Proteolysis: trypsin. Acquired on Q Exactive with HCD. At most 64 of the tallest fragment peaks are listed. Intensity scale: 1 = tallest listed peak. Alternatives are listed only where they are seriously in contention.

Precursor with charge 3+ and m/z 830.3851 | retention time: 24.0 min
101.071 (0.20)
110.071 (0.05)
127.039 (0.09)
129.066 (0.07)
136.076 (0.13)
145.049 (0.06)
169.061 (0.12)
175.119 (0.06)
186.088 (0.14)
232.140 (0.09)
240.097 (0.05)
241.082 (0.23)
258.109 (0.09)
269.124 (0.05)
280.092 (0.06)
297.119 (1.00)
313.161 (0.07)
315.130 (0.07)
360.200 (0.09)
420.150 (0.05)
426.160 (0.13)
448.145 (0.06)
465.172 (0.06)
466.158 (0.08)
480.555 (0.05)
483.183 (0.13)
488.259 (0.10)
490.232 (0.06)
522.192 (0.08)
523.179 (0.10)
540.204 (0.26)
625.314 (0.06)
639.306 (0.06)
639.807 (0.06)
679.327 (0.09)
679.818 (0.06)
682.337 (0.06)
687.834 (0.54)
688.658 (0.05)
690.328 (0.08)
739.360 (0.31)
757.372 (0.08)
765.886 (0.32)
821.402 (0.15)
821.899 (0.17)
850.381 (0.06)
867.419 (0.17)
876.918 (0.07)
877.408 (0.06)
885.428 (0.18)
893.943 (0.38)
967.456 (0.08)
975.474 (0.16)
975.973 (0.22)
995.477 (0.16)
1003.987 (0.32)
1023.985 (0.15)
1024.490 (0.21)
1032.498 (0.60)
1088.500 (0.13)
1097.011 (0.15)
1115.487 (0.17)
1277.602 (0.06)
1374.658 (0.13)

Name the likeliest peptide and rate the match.
1) [-17.0265]-QGQEGGYQQRPPGQQQGGHQQGR (very high, 99%)

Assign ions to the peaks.
101.071 = imm(Q), 110.071 = imm(H), 136.076 = imm(Y), 169.061 = b2, 175.119 = y1, 186.088 = internal GQ, 232.140 = y2, 240.097 = internal QE-H2O, 258.109 = internal QE, 269.124 = a3, 280.092 = b3-NH3, 297.119 = b3, 313.161 = y5(2+), 315.130 = internal GQE, 360.200 = y3, 426.160 = b4, 465.172 = b5-H2O, 466.158 = b5-NH3, 483.183 = b5, 488.259 = y4, 522.192 = b6-H2O, 523.179 = b6-NH3, 540.204 = b6, 625.314 = y5, 639.306 = y12(2+), 639.807 = y12(2+) 13C, 679.327 = y13-NH3(2+), 682.337 = y6, 687.834 = y13(2+), 739.360 = y7, 757.372 = y14-NH3(2+), 765.886 = y14(2+), 821.402 = y15-NH3(2+), 821.899 = y15-NH3(2+) 13C, 850.381 = y8-NH3, 867.419 = y8, 885.428 = y16-NH3(2+), 893.943 = y16(2+), 975.474 = y17(2+), 975.973 = y17(2+) 13C, 995.477 = y9, 1003.987 = y18(2+), 1023.985 = y19-NH3(2+), 1024.490 = y19-NH3(2+) 13C, 1032.498 = y19(2+), 1088.500 = y20-NH3(2+), 1097.011 = y20(2+), 1115.487 = b10, 1277.602 = y12, 1374.658 = y13

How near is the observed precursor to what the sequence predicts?
The calculated m/z comes out at 830.3853, for an error of -0.2 ppm.